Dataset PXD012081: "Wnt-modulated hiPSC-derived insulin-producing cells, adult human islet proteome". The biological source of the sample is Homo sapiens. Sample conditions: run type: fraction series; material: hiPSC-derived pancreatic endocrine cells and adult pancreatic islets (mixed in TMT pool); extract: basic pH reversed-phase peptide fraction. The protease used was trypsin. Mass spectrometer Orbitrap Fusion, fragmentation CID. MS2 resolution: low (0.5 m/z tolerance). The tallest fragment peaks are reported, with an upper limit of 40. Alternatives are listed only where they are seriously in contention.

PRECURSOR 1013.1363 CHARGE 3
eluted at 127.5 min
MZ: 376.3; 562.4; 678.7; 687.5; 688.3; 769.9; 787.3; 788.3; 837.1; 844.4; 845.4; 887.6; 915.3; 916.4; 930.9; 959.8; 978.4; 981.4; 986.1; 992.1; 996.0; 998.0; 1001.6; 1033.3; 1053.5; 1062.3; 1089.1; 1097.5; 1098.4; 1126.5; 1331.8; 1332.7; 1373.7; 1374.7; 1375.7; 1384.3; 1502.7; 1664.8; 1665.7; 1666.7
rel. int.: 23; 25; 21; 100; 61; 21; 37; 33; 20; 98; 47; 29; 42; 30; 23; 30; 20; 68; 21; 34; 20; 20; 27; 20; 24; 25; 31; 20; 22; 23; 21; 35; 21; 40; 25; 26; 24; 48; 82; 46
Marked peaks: y1 +K[+229.1629] at 376.3, y2 +W at 562.4, y4 +PQ at 787.3, y5 +G at 844.4, y6 +A at 915.3, y10 at 1373.7, y10 2+ at 687.5, b12 at 1664.8, b17 2+ at 1097.5, b18 2+ +G at 1126.5, b21 2+ +PQW at 1331.8, y7 or b16 2+ at 1062.3, y5 M+1 at 845.4, y6 M+1 at 916.4
Putative peptide: [+229.1629]-M[+15.9949]TEEFDEDSGDYPLTM[+15.9949]AGPQWK[+229.1629]
Confidence in the match: very likely, 90%
Could also be: none
Calculated monoisotopic mass: 3036.3775 Da | Error: +3.2 ppm | Bonds covered: 6 of 21 | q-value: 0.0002 | Protein: Cohesin subunit SA-2 (STAG2, Q8N3U4) | Organism: Homo sapiens | Observed mass: 3036.387 Da